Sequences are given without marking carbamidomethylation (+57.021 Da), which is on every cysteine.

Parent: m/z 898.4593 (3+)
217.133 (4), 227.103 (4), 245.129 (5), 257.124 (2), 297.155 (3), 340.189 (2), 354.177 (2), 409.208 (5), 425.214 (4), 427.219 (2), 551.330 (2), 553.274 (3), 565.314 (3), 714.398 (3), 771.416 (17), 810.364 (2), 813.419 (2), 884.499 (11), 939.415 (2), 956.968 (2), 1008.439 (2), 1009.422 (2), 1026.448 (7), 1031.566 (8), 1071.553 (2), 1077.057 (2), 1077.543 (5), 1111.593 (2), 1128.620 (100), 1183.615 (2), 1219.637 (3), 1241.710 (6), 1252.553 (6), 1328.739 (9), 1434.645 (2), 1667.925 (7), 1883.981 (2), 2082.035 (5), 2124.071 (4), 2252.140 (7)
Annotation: 1128.62 [y9], 771.42 [y6], 884.50 [y7], 1328.74 [y11], 1031.57 [y8], 1026.45 [b11], 2252.14 [y19-NH3], 1667.93 [y14], 1241.71 [y10], 1252.55 [b13], 245.13 [int(PF)], 425.21 [b6], 227.10 [int(PE)], 2124.07 [y18-NH3], 217.13 [y3-NH3²⁺], 297.16 [int(PAQ)], 714.40 [y5], 553.27 [b7], 939.42 [b10], 810.36 [b9], 1434.65 [b15-H2O], 1008.44 [b11-H2O], 354.18 [b5], 1111.59 [y9-NH3], 1883.98 [y16], 257.12 [b4], 427.22 [int(SPEL)], 1009.42 [b11-NH3], 551.33 [y4], 340.19 [int(PEL)]
Sequences that fit:
- GAAGPAQQEESPELSLPFIGYTFKR	99%
Chemical formula: C122H185N31O38
Calculated mass: 2692.3497 Da
Error: +2.4 ppm
Backbone bonds with an ion: 16 of 24
Organism: Sordaria macrospora
Order taken from the database: G1-G4, Q8-E9, P12-E13, T22-R25

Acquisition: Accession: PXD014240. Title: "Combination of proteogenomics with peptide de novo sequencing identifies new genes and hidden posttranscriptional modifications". The sample was taken from Sordaria macrospora. Recorded for this sample: strain: R19027 (wild type); genotype: wild type; genome: PRJNA391581; material: mycelium; time: 7 days; medium: BMM liquid medium; method: trypsin digestion, pH 8. Cleavage enzyme: trypsin.